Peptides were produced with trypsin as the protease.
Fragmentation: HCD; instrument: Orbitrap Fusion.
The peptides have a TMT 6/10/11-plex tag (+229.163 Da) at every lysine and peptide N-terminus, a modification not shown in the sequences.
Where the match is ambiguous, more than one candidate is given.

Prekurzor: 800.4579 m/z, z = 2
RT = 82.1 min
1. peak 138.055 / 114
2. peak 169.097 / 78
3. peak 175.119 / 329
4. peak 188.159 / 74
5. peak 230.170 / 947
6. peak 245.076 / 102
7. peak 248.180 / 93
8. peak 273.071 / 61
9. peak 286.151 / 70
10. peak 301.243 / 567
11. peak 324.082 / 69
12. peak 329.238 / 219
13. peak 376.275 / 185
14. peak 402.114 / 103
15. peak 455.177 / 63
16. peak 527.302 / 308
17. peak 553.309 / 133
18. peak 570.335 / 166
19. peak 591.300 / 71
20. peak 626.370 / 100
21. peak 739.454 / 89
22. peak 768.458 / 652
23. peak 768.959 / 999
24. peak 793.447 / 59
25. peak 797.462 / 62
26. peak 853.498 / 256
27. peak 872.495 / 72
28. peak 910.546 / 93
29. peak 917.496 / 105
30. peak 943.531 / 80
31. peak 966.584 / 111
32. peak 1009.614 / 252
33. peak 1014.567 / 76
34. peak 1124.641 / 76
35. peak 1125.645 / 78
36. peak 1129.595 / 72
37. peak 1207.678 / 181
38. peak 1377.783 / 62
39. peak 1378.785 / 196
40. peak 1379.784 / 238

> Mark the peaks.
175.119 is y_1; 230.170 is cleaved tag; 286.151 is y_2-NH3; 301.243 is a_1; 329.238 is b_1; 527.302 is b_3-CH4SO; 553.309 is y_5-NH3; 570.335 is y_5; 591.300 is b_3; 626.370 is b_4-CH4SO; 739.454 is b_5-CH4SO; 768.458 is prec-CH4SO++; 768.959 is prec-CH4SO++ isotope; 797.462 is y_7; 853.498 is b_6-CH4SO; 910.546 is y_8; 917.496 is b_6; 966.584 is b_7-CH4SO; 1009.614 is y_9; 1124.641 is y_10; 1125.645 is y_10 isotope; 1207.678 is y_11-CH4SO

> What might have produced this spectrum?
VM(ox)DVLNIPAVQR [high]

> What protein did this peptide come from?
Dynein heavy chain, cytoplasmic (Dhc64C, P37276), residues 1578 to 1589.

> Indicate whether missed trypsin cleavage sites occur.
The peptide contains none.